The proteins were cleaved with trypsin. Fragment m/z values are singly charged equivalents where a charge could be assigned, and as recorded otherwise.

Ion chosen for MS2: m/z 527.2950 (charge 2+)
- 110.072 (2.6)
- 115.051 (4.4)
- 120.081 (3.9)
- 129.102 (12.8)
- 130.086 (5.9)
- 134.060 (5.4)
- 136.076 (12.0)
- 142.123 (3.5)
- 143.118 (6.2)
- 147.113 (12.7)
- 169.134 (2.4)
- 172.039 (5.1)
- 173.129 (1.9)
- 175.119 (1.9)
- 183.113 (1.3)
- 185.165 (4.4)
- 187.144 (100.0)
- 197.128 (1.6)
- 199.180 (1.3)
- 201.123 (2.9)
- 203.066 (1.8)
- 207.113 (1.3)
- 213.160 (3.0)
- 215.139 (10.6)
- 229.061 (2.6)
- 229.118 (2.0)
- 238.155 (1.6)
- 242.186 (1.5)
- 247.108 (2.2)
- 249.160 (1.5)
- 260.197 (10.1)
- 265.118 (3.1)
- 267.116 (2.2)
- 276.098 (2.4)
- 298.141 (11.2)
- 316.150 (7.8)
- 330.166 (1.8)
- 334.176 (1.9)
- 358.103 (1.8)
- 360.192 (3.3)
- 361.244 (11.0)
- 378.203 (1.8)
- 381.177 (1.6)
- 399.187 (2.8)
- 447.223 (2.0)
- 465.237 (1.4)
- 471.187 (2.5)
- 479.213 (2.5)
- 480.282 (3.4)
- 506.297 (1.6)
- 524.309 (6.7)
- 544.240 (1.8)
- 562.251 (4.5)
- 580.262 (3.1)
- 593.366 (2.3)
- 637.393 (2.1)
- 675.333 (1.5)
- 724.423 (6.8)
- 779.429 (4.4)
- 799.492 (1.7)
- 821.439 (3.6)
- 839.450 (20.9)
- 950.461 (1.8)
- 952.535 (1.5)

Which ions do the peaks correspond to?
| m/z | ion |
|---|---|
| 147.113 | y1 +K |
| 260.197 | y2 +L |
| 361.244 | y3 +T |
| 524.309 | y4 +Y |
| 637.393 | y5 +L |
| 724.423 | y6 +S |
| 839.450 | y7 +D |
| 952.535 | y8 +L |
| 215.139 | b2 +TL |
| 330.166 | b3 +D |
| 129.102 | y1-18 |
| 130.086 | y1-17 |
| 242.186 | y2-18 |
| 506.297 | y4-18 |
| 821.439 | y7-18 |
| 197.128 | b2-18 |
| 399.187 | b4-18 |
| 675.333 | b6-18 |
| 187.144 | a2 |
| 173.129 | int SL-28 |
| 183.113 | int SL-18 |
| 201.123 | int SL |
| 203.066 | int DS |
| 229.118 | int LD |
| 247.108 | int YT-18 |
| 265.118 | int YT |
| 298.141 | int LDS-18 |
| 316.150 | int LDS |
| 360.192 | int LYT-18 |
| 378.203 | int LYT |
| 465.237 | int SLYT |
| 479.213 | int DSLY |
| 136.076 | Imm-Y |

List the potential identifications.
TLDSLYTLK
Estimated confidence: 99%

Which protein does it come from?
SFRICE_013970 (SFRICE_013970, A0A2H1V4K5, Spodoptera frugiperda), residues 1556 to 1564 (not unique: other genes encoding it, 1).

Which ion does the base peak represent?
It is a2 at m/z 187.144: the first 2 residues (TL), charge 1+, minus CO.

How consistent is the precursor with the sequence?
Referenced to the computed m/z of 527.2950, the error is +0.1 ppm.